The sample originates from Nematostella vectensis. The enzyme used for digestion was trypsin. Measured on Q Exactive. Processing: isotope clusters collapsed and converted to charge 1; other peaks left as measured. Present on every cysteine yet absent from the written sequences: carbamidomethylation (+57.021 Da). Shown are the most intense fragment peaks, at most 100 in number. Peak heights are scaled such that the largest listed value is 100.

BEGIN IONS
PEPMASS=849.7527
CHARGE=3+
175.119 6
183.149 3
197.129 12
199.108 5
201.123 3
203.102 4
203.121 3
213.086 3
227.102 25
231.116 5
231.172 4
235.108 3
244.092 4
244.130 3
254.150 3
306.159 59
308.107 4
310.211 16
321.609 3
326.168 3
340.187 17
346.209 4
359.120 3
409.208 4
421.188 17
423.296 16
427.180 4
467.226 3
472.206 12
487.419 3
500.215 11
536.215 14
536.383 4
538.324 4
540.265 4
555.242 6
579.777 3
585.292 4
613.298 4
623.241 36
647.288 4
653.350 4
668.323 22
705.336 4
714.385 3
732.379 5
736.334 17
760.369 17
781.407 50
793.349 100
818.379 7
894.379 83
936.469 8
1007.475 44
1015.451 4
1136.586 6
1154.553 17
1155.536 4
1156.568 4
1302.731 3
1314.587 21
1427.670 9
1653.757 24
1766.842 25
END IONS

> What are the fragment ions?
175.119 (y1); 197.129 (int. PV); 199.108 (int. PE-CO); 201.123 (int. LS); 213.086 (int. DP); 227.102 (int. PE); 244.092 (b3); 306.159 (y2); 308.107 (int. CF); 310.211 (int. PVL); 340.187 (int. LPE); 359.120 (b4); 421.188 (y3); 423.296 (int. PVLL); 427.180 (int. DDPV); 500.215 (int. PELC); 536.215 (y4); 536.383 (int. PVLLL); 555.242 (b6); 623.241 (y5); 647.288 (int. PELCF); 668.323 (b7); 705.336 (y12-H2O²⁺); 736.334 (y6); 760.369 (int. PELCFL); 781.407 (b8); 793.349 (y7); 818.379 (y14-H2O²⁺); 1007.475 (y9); 1154.553 (y10); 1314.587 (y11); 1427.670 (y12); 1653.757 (y14); 1766.842 (y15)

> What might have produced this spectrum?
GADDPVLLLPELCFLTGLSDDMR
How sure: 0.99
Could also be: n/a

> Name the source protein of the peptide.
Piwi1 (A0A286RTH9), residues 383 to 405 (other genes whose proteins hold it: 1).